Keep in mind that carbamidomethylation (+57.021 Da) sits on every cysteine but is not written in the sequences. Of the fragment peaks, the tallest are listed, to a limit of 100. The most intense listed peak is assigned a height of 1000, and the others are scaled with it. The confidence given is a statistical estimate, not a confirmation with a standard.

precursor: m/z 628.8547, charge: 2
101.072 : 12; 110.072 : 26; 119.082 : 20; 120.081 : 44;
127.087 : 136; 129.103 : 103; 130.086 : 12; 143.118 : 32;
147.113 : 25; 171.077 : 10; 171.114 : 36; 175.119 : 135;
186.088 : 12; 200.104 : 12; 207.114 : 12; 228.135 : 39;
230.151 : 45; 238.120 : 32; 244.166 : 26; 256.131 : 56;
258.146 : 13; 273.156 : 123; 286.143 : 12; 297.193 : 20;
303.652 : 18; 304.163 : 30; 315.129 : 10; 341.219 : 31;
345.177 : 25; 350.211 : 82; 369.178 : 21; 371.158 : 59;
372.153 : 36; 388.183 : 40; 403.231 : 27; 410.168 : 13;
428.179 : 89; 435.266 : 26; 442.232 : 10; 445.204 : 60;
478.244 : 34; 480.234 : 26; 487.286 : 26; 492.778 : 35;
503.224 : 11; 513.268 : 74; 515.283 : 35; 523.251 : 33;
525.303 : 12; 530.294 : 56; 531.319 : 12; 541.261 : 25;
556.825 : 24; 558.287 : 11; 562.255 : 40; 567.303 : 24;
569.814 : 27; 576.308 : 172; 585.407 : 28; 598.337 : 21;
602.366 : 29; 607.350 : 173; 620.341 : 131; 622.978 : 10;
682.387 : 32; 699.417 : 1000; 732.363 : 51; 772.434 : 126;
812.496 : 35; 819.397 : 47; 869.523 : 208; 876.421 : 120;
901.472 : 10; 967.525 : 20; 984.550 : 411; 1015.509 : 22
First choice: TK(carb)DGIPAKVER (confidence 55%) / (carb)-TKDGIPAKVER (confidence 30%)
Same sequence; the site is what is uncertain.
Peak labels (best match): 175.119 [y(1)] | 304.163 [y(2)] | 403.231 [y(3)] | 531.319 [y(4)] | 602.366 [y(5)] | 699.417 [y(6)] | 350.211 [y(6)²⁺] | 812.496 [y(7)] | 869.523 [y(8)] | 435.266 [y(8)²⁺] | 984.550 [y(9)] | 492.778 [y(9)²⁺] | 273.156 [b(2)] | 388.183 [b(3)] | 445.204 [b(4)] | 558.287 [b(5)] | 682.387 [y(6)-NH3] | 967.525 [y(9)-NH3] | 569.814 [y(10)-NH3²⁺] | 256.131 [b(2)-NH3] | 371.158 [b(3)-NH3] | 428.179 [b(4)-NH3] | 541.261 [b(5)-NH3] | 530.294 [a(5)] | 620.341 [p-NH3²⁺] | 143.118 [internal GI-CO] | 171.114 [internal GI] | 297.193 [internal PAK] | 525.303 [internal PAKVE]

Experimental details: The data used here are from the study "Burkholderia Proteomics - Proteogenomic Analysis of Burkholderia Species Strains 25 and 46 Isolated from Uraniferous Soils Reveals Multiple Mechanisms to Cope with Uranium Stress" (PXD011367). Sample: Burkholderia sp. H5.7(2011). Digestion was done with trypsin. Instrument | Q Exactive.